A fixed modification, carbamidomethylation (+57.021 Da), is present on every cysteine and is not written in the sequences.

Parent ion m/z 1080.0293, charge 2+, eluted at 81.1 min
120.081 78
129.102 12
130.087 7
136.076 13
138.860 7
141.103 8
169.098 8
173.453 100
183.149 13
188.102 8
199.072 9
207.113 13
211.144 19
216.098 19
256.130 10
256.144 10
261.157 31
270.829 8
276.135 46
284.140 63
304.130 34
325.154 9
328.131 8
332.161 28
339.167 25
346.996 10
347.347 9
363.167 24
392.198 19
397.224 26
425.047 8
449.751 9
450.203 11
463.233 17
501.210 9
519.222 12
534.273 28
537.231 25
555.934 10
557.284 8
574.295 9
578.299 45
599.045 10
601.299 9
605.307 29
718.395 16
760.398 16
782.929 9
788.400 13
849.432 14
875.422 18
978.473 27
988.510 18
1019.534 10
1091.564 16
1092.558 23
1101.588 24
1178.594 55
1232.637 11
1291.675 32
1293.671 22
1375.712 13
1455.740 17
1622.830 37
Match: SSFQSPAYLSIEMIAAAMGGK
Confidence: 99%
Modified residues: none | Molecular formula: C95H151N23O30S2 | Precursor mass error: +0.1 ppm | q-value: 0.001 | Neutral mass: 2158.044 Da
Fragment annotation:
120.081 78 imm(F)
129.102 12 y1-H2O
130.087 7 y1-NH3
136.076 13 imm(Y)
138.860 7 none
141.103 8 none
169.098 8 none
173.453 100 none
183.149 13 none
188.102 8 none
199.072 9 none
207.113 13 none
211.144 19 none
216.098 19 none
256.130 10 internal SPA
256.144 10 none
261.157 31 y3
270.829 8 none
276.135 46 none
284.140 63 none
304.130 34 b3-H2O
325.154 9 none
328.131 8 none
332.161 28 internal PAY
339.167 25 none
346.996 10 none
347.347 9 none
363.167 24 internal SFQ
392.198 19 y4
397.224 26 none
425.047 8 none
449.751 9 none
450.203 11 b4
463.233 17 y5
501.210 9 none
519.222 12 b5-H2O
534.273 28 y6
537.231 25 b5
555.934 10 none
557.284 8 none
574.295 9 none
578.299 45 none
599.045 10 none
601.299 9 none
605.307 29 y7
718.395 16 y8
760.398 16 none
782.929 9 none
788.400 13 none
849.432 14 y9
875.422 18 none
978.473 27 y10
988.510 18 none
1019.534 10 none
1091.564 16 y11
1092.558 23 none
1101.588 24 none
1178.594 55 y12
1232.637 11 none
1291.675 32 y13
1293.671 22 none
1375.712 13 none
1455.740 17 none
1622.830 37 y16

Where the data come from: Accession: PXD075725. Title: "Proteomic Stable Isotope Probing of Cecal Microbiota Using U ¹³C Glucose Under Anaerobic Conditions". Conditions of this sample: organism: mouse cecal microbiota; treatment: 100% U-13C glucose labelling; medium: deoxygenated M9 medium with 0.3 g/L sodium thioglycolate; setting: anaerobic incubation. enzyme=trypsin. Spectra were acquired by HCD fragmentation; the instrument was Orbitrap Fusion Lumos.